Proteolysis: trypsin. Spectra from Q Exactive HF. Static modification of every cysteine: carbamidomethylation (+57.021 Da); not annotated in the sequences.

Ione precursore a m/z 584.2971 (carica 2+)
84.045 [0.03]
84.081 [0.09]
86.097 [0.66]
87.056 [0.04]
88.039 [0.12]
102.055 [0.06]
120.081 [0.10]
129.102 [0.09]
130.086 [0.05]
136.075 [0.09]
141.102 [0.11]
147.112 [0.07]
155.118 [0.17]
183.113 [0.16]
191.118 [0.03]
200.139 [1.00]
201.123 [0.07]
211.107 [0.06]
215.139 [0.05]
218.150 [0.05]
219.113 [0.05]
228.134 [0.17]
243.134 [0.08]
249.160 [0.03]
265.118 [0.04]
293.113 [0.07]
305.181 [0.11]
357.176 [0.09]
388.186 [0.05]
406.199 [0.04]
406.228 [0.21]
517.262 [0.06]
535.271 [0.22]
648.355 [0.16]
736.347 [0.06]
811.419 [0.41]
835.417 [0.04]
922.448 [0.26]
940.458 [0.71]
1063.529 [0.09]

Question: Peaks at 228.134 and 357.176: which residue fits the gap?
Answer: With a residue mass of 129.043, glutamate (E) matches the gap of 129.042.

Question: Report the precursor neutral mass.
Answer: It is 1166.580 Da, since (m/z − 1.00728) × 2 gives that value.

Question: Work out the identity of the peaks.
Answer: 147.112 is y1 +K, 218.150 is y2 +A, 305.181 is y3 +S, 406.228 is y4 +T, 535.271 is y5 +E, 648.355 is y6 +I, 811.419 is y7 +Y, 940.458 is y8 +E, 228.134 is b2 +NI, 357.176 is b3 +E, 129.102 is y1-H2O, 130.086 is y1-NH3, 201.123 is y2-NH3, 517.262 is y5-H2O, 922.448 is y8-H2O, 211.107 is b2-NH3, 87.056 is a1, 200.139 is a2, 215.139 is internal IE-CO, 243.134 is internal IE, 265.118 is internal EY-CO, 293.113 is internal EY, 388.186 is internal IEY-H2O, 406.199 is internal IEY, 84.045 is imm(E-H2O), 84.081 is imm(K-NH3), 86.097 is imm(L/I), 102.055 is imm(E), 136.075 is imm(Y)

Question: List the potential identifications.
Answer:
1. NIEYIETSAK (0.99)

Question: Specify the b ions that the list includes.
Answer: b2 and b3.

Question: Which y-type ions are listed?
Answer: y1, y2, y3, y4, y5, y6, y7 and y8.

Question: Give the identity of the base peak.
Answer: Ion: a2. m/z: 200.139. Corresponds to the first 2 residues (NI), charge 1+, minus CO.

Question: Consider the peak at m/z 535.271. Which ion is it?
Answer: The annotation at m/z 535.271 is y5, which stands for the last 5 residues (ETSAK), charge 1+.